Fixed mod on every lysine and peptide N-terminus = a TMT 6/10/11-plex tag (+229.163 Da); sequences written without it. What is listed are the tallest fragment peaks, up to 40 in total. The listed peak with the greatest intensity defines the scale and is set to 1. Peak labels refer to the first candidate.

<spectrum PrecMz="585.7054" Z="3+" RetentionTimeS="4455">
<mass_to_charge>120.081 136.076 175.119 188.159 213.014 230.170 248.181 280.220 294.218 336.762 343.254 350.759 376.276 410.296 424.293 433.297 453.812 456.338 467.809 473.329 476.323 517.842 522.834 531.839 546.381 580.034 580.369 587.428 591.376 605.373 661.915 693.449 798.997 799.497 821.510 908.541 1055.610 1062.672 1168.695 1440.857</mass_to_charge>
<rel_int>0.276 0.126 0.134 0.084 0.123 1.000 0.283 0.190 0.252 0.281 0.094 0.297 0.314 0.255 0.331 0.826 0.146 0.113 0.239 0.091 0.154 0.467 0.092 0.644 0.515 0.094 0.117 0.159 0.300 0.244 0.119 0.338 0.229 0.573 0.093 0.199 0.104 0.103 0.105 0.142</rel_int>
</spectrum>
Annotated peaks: 230.170 (cleaved tag); 433.297 (y2); 531.839 (b5(2+)); 546.381 (y3); 693.449 (y4); 376.276 (y1); 350.759 (b2(2+)); 120.081 (F immonium); 294.218 (b1(2+)); 605.373 (b6(2+)); 587.428 (b1); 661.915 (b7(2+)); 580.369 (prec-NH3(3+) 13C); 1168.695 (y8); 1055.610 (y7); 1062.672 (b5); 580.034 (prec-NH3(3+)); 522.834 (b5-H2O(2+))
Assignment: KLQFSFLGK
Confidence in the match: 45%
Next best: KLQFFSLGK, probability 30%; another sequence or form, probability 25%
Measured neutral mass: 1754.094 Da

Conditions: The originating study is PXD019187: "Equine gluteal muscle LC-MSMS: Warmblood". The material is from Equus caballus. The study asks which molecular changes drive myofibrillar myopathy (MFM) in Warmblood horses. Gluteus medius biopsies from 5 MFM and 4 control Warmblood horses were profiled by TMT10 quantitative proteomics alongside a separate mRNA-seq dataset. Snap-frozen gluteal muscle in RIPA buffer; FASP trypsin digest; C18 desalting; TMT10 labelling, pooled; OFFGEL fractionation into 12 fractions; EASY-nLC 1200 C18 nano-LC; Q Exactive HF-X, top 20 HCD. Recorded for this sample: strain: Warmblood; material: gluteus medius muscle; mixed groups: myofibrillar myopathy and control horses in one TMT10 set; extract: RIPA buffer protein extract, tryptic peptides. Peptides were generated by digestion with trypsin.